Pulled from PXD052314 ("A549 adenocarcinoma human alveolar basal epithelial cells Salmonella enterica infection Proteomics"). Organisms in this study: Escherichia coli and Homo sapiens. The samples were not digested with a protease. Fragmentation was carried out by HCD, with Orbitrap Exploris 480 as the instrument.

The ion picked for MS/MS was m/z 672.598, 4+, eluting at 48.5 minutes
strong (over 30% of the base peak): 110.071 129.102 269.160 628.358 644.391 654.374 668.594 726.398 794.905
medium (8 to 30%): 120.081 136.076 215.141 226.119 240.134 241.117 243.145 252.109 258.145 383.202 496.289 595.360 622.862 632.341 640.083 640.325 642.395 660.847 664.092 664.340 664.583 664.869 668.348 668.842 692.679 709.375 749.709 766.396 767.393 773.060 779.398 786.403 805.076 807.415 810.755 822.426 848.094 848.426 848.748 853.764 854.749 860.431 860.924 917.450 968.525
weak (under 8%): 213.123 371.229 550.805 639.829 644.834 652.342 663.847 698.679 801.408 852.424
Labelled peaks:
- 269.16: y2
- 383.20: y3
- 496.29: y4
- 595.36: y5
- 726.40: y6
- 968.53: y8
- 773.06: y21(3+)
- 810.76: y22(3+)
- 853.76: y23(3+)
- 258.15: b2
- 371.23: b3
- 550.81: b10(2+)
- 632.34: b11(2+)
- 660.85: b12(2+)
- 709.38: b13(2+)
- 766.40: b14(2+)
- 794.91: b15(2+)
- 860.43: b16(2+)
- 917.45: b17(2+)
- 240.13: b2-H2O
- 241.12: b2-NH3
- 213.12: b4-NH3(2+)
- 652.34: b12-NH3(2+)
- 786.40: b15-NH3(2+)
- 668.35: prec-NH3(4+)
- 243.15: int(NK)
- 252.11: int(NH)
- 110.07: imm H
- 136.08: imm Y
- 668.59: prec-NH3(4+) iso1
- 668.84: prec-NH3(4+) iso2
Hits:
#1 KELAQTTRTAYGPNGMNKMVINHL	high
Modifications: none
Theoretical neutral mass: 2686.3683 Da
Share of listed intensity explained: 52%
Cleavages seen: 16 of 23
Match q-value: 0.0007
Taxon: Homo sapiens
Residues the ladder does not order: A4-A10, H23-L24